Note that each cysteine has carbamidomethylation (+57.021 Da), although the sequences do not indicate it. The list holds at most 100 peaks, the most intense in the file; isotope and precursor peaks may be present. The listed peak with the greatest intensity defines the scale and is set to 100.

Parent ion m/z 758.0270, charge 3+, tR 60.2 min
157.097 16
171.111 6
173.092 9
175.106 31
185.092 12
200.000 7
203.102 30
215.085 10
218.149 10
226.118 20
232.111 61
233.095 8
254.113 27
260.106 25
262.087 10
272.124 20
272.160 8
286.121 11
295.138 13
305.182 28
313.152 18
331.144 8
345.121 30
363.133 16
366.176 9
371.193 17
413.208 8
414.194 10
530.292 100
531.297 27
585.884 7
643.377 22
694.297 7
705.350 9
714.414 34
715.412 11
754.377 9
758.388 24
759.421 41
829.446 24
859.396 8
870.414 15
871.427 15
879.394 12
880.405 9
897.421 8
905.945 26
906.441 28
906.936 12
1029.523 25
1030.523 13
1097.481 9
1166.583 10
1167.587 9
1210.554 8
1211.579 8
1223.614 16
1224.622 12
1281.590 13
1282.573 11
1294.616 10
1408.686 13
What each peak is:
internal VA	171.11
internal AT	173.09
a2	175.11
b2-H2O	185.09
b2	203.10
internal TM-H2O	215.09
y2	218.15
internal PQ	226.12
internal CV-CO	232.11
internal TM	233.10
internal CV	260.11
internal TC	262.09
internal VAT	272.16
internal PQS-H2O	295.14
y3	305.18
internal PQS	313.15
internal CVA	331.14
b3-H2O	345.12
b3	363.13
y5	530.29
y5 M+1	531.30
y6	643.38
y7	714.41
y7 M+1	715.41
y15²⁺	754.38
y8	829.45
y17²⁺	870.41
y18-NH3²⁺	897.42
y18²⁺	905.95
y18²⁺ M+1	906.44
y18²⁺ M+2	906.94
y10	1029.52
y10 M+1	1030.52
y11	1166.58
y11 M+1	1167.59
y12	1223.61
y12 M+1	1224.62
y14	1408.69
Shortlist:
  TTCVATMVNAGHAEN(deam)ALPQSAK | 99%
Modifications: deamidation on N15
Elemental formula: C93H154N28O34S2
Calculated monoisotopic mass: 2271.0624 Da
Precursor mass error: -1.4 ppm
Bonds covered: 15 of 21
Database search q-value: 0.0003
Protein match: Peptidase M20 dimerisation domain-containing protein (Rmet_3665, Q1LH39)
Taxon: Cupriavidus metallidurans
Precursor neutral mass: 2271.059 Da
Order not shown by the fragments: T6-M7, N9-A10, A13-E14, P18-Q19, A21-K22

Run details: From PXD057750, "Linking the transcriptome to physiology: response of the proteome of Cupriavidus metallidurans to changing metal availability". Sample from Cupriavidus metallidurans CH34. enzyme=trypsin. Recorded with HCD fragmentation (instrument: Orbitrap Exploris 480).